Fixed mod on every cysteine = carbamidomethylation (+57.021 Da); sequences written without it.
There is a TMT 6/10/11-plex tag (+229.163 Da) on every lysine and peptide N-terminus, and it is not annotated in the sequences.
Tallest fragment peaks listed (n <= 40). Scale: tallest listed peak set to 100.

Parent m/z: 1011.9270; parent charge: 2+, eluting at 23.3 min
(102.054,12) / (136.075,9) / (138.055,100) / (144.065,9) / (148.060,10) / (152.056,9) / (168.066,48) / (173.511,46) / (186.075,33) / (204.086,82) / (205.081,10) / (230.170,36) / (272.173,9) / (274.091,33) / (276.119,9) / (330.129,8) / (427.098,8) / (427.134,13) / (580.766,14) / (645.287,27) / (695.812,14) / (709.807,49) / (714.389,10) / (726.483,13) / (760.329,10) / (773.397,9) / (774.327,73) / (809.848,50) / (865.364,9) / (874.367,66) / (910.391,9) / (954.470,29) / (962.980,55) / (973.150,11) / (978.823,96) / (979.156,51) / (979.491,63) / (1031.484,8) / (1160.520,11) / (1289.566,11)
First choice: REEEEEEEEEAEAGE
Confidence: almost certain
PTMs: only the fixed ones
Elemental formula: C77[13C]4H124N19[15N]O40
Theoretical neutral mass: 2021.8388 Da
Share of listed intensity explained: 35%
Bond coverage: 10 of 14
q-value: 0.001
Protein: Chromogranin-A (CHGA, P10645)
Location: 227-241
Species: Homo sapiens
Cleavage: one end was not made by the enzyme
Annotated peaks:
* 102.05 = imm(E)
* 148.06 = y(1)
* 205.08 = y(2)
* 230.17 = intact tag
* 276.12 = y(3)
* 330.13 = internal-EEA
* 580.77 = b(7)^2
* 645.29 = b(8)^2
* 709.81 = b(9)^2
* 773.40 = b(4)
* 774.33 = b(10)^2
* 809.85 = b(11)^2
* 865.36 = b(12)-18^2
* 874.37 = b(12)^2
* 1031.48 = b(6)
* 1160.52 = b(7)
* 1289.57 = b(8)

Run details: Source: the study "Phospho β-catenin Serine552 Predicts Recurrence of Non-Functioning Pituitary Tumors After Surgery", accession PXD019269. Organism of origin: Homo sapiens. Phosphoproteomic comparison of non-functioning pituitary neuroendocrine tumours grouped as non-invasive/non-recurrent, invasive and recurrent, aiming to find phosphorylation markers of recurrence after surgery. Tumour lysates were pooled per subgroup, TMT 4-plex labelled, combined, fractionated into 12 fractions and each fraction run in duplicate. SDS lysis of frozen tumour tissue, pooling per subgroup, trypsin digestion, TMT 4-plex labelling, basic pH RP fractionation into 12 fractions, TiO2 phosphopeptide enrichment; nanoLC-MS/MS on Orbitrap Fusion/Velos, HCD, data-dependent. The sample: material: pituitary tumour tissue; clinical group: non-functioning pituitary tumour; extract: TiO2 phosphopeptide enrichment; tmt channels: non-invasive/non-recurrent (126), invasive (127, 129), recurrent (130); fraction: bRPLC fraction 11. The peptides result from digestion with trypsin. Fragmentation type: HCD.